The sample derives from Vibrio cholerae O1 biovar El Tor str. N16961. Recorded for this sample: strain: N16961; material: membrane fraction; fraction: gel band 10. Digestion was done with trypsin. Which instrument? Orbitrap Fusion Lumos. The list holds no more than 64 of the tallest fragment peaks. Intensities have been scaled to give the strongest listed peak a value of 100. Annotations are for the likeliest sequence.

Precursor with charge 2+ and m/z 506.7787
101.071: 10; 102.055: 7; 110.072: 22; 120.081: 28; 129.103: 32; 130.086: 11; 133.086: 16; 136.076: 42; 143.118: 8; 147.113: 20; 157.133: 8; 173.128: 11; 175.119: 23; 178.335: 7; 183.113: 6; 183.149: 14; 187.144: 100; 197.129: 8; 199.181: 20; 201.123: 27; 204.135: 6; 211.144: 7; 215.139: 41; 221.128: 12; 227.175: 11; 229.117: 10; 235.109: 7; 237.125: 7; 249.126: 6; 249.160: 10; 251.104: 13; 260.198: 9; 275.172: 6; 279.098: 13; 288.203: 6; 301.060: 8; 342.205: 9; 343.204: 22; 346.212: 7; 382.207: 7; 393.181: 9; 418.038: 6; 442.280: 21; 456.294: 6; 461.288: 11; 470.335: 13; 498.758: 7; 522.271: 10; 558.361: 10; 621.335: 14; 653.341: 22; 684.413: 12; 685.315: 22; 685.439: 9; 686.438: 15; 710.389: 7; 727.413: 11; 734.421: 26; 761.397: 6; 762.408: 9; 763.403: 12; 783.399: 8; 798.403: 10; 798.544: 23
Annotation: 175.119 = y1, 288.203 = y2, 522.271 = y4, 215.139 = b2, 621.335 = y5-CH4SO, 734.421 = y6-CH4SO, 197.129 = b2-H2O, 187.144 = a2, 136.076 = Y immonium
Leading candidate: TLLYSM[+15.9949]LR - 0.98
Modifications: oxidation on M6; Chemical formula: C45H77N11O13S; Explained intensity: 29%; Backbone bonds with an ion: 4 of 7; Taxon: Vibrio cholerae; Measured neutral mass: 1011.543 Da